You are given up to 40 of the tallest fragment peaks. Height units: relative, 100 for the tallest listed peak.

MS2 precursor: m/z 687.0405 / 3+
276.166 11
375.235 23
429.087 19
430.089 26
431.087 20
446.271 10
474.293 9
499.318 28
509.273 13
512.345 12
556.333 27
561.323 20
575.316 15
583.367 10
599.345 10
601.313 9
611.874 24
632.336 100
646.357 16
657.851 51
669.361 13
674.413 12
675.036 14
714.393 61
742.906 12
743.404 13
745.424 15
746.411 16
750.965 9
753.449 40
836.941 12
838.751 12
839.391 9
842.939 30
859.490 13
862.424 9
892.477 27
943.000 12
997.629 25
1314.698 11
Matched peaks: 276.166 y2, 375.235 y3, 446.271 y4, 575.316 y5, 599.345 y11^2+, 632.336 y6, 646.357 b7, 745.424 y7, 862.424 b9, 892.477 y17-18^2+, 1314.698 b13
Possible identities:
#1 GLSFGALSEPEILLGEAVTR (confidence 0.90)
Precursor mass error: -0.0 ppm
Explained intensity: 30%
Backbone bonds with an ion: 8 of 19
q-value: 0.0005

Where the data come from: The sample: organism: acid mine drainage microbial community; material: biofilm; time: time point 0; setting: laboratory bioreactor, 40 °C, aerobic. Digestion protease: trypsin. Instrument: LTQ Orbitrap Velos, CID.